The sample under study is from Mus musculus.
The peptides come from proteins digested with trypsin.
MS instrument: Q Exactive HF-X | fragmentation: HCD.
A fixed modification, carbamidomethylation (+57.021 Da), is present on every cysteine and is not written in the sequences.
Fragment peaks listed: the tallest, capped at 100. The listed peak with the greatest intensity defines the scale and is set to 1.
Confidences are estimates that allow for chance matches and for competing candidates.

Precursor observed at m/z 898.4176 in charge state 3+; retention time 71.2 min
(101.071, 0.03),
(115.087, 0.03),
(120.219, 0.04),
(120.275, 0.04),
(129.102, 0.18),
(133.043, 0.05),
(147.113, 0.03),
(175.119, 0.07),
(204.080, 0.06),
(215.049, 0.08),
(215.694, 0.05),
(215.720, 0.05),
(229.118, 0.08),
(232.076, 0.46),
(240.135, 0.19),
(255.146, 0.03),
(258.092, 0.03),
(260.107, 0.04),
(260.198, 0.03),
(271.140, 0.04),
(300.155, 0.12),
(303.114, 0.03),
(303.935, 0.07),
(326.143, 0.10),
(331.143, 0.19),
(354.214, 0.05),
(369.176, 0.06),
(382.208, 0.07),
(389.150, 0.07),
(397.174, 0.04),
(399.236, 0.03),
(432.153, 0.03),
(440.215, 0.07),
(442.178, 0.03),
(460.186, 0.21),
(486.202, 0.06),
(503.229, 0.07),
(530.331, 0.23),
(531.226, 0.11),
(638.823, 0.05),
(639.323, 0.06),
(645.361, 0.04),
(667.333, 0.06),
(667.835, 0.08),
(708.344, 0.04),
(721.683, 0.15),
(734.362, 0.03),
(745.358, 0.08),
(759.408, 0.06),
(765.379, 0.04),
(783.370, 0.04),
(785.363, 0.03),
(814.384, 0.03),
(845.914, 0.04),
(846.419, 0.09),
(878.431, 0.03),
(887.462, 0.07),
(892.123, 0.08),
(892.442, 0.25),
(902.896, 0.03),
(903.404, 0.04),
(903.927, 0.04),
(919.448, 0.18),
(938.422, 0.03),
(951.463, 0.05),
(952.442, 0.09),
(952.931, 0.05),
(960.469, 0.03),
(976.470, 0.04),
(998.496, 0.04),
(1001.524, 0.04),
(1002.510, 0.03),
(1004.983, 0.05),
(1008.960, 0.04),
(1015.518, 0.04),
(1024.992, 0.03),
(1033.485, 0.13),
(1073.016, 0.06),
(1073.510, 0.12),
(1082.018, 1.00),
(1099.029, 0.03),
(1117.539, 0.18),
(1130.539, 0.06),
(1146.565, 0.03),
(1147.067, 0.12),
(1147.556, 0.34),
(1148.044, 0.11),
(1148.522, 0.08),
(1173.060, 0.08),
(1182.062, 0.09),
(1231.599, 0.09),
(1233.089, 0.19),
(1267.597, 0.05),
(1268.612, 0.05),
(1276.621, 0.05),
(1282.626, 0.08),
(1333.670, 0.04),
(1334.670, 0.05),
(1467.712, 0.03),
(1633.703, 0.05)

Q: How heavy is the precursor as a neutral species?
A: 2692.231 Da, found by subtracting 1.00728 from the m/z and multiplying the difference by 3.

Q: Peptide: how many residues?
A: 27 residues long.

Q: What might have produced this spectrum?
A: ACVEAPGGNPICSLHDQGAGGN[Deamidated]GNVLK [98%]

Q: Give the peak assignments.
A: imm Q 101.07; y1-18 129.10; imm C(cam) 133.04; y1 147.11; a2 204.08; VE internal 229.12; b2 232.08; CV internal 260.11; y2 260.20; GNV internal 271.14; VEA internal 300.16; b3 331.14; GNPI internal 382.21; CVE internal 389.15; b4-18 442.18; b4 460.19; a5 503.23; y5 530.33; b5 531.23; y6 645.36; y15^2 734.36; y8 759.41; y16^2 814.38; y10 887.46; y18^2 919.45; y19^2 976.47; y11-17 998.50; y20^2 1004.98; y11 1015.52; y21-17^2 1024.99; y21^2 1033.49; y22-18^2 1073.02; y22-17^2 1073.51; y22^2 1082.02; y23^2 1117.54; y12 1130.54; y24-18^2 1173.06; y24^2 1182.06; y25^2 1231.60; y13 1267.60; y15 1467.71

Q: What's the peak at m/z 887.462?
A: m/z 887.462 is due to y10, that is, the last 10 residues (GAGGNGNVLK), charge 1+.